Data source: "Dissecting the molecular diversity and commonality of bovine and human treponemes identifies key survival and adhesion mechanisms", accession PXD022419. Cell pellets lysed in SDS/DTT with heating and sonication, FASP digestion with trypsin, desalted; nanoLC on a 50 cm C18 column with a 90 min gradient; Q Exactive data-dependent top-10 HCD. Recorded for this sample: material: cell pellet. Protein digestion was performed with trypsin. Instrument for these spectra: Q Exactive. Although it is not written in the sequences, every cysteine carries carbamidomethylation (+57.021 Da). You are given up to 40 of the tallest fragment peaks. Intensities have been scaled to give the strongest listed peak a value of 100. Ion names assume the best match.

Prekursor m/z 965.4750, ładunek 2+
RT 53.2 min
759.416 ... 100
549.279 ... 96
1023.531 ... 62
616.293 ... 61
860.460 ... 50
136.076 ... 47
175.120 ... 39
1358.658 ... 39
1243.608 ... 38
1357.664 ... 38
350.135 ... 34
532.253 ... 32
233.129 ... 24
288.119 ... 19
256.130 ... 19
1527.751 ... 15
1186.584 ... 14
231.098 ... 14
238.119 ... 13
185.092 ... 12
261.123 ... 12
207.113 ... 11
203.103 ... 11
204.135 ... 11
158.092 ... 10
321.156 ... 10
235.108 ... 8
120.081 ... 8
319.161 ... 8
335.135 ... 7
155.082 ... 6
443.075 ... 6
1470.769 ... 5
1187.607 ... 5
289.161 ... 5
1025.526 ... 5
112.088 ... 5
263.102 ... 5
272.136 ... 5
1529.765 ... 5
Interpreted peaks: 112.088 [Imm-R-NH3], 136.076 [Imm-Y], 155.082 [b2-H2O], 158.092 [y1-NH3], 175.120 [y1], 185.092 [internal TT-H2O], 203.103 [internal TT], 231.098 [internal TE], 233.129 [internal PY-CO], 256.130 [b3-H2O], 261.123 [internal PY], 272.136 [y2-NH3], 288.119 [internal TEG], 289.161 [y2], 335.135 [internal NGY], 532.253 [y4-NH3], 549.279 [y4], 759.416 [y6], 860.460 [y7], 1023.531 [y8], 1186.584 [y9], 1243.608 [y10], 1357.664 [y11], 1358.658 [y11 isotope], 1527.751 [y13]
Call: ATTEGLNGYYTPLPYNR [firm, 99%]
PTMs: none | Precursor error: +4.5 ppm | Matched intensity: 79% | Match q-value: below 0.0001 | From protein: Uncharacterized protein (FUT82_15435, A0A0B7GUU1) | Precursor neutral mass: 1928.935 Da | Order taken from the database: A1-E4, G5-L6, P12-L13, P14-Y15